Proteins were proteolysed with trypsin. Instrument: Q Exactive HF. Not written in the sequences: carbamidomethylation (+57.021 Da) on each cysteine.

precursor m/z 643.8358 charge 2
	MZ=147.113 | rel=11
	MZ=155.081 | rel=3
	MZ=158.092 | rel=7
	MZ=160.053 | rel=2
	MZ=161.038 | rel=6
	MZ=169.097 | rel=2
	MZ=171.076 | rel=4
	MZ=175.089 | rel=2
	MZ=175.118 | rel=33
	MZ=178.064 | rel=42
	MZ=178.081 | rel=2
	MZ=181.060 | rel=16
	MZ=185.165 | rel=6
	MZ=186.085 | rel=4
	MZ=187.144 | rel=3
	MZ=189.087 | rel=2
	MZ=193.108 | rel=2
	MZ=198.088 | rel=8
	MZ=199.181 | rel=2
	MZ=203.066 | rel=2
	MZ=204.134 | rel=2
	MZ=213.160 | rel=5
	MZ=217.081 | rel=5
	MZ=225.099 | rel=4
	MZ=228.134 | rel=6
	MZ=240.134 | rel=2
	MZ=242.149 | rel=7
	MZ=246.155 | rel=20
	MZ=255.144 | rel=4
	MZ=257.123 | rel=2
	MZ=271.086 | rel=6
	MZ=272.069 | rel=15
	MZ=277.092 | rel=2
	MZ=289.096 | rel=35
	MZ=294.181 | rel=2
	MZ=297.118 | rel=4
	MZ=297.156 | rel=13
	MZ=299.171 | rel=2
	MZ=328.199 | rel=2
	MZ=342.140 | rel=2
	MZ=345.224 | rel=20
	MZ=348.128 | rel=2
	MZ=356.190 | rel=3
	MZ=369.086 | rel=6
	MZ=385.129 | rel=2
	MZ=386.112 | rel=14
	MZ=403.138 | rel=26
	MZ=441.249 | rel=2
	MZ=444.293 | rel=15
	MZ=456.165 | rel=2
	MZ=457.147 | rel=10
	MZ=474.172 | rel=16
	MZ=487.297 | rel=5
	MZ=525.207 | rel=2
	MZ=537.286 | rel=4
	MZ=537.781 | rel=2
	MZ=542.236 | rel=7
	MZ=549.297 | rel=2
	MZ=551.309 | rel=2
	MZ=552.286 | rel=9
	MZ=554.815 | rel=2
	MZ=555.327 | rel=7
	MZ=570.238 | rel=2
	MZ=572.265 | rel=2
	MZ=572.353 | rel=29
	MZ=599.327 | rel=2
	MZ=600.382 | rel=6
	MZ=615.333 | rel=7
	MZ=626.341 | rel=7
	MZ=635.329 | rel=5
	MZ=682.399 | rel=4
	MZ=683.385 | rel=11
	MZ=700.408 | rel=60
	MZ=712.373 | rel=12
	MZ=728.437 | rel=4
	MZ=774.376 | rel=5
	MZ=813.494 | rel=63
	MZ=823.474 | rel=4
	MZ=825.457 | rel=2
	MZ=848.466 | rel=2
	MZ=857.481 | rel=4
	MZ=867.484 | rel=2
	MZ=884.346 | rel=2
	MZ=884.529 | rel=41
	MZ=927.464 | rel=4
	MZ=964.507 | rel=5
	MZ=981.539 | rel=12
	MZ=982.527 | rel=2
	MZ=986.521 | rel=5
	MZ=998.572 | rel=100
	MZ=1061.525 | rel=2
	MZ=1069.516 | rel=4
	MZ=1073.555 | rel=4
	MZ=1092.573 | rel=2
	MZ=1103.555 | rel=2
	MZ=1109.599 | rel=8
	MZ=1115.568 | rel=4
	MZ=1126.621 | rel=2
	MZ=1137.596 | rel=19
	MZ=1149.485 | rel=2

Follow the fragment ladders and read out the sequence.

Taking the precursor at m/z 643.8358 with its charge of 2+, we get a neutral mass of 1285.657 Da.

The y series is read from the C-terminus and starts from water plus a proton (19.018):
y1 175.118: +156.100 = R
y2 246.155: +71.037 = A
y3 345.224: +99.069 = V
y4 444.293: +99.069 = V
y5 572.353: +128.060 = Q
y6 700.408: +128.055 = Q
y7 813.494: +113.086 = L/I
y8 884.529: +71.035 = A
y9 998.572: +114.043 = N
y10 1126.621: +128.049 = Q
The last y ion falls 160.04 short of MH+, which corresponds to C(+57.02)

Reading from the N-terminal end, the b series starts at a proton (1.007):
b2 289.096: +288.089 = possibly C(+57.02) + Q
b3 403.138: +114.042 = N
b4 474.172: +71.034 = A

CQNALQQVVAR matches; calculated mass 1285.656 Da. The ladders do not distinguish L from I.

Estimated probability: 99%
Fragment assignments:
ion	m/z
y1-NH3	158.092
y1	175.118
internal NA	186.085
internal QV	228.134
internal LQ	242.149
y2	246.155
internal QQ	257.123
b2-H2O	271.086
b2-NH3	272.069
b2	289.096
internal NAL	299.171
y3-NH3	328.199
y3	345.224
internal QQV	356.190
b3-H2O	385.129
b3-NH3	386.112
b3	403.138
y4	444.293
b4-H2O	456.165
b4-NH3	457.147
b4	474.172
y5-NH3	555.327
b5-NH3	570.238
y5	572.353
y6-NH3	683.385
y6	700.408
y7	813.494
y8	884.529
y9-NH3	981.539
y9	998.572
y10-NH3	1109.599
y10	1126.621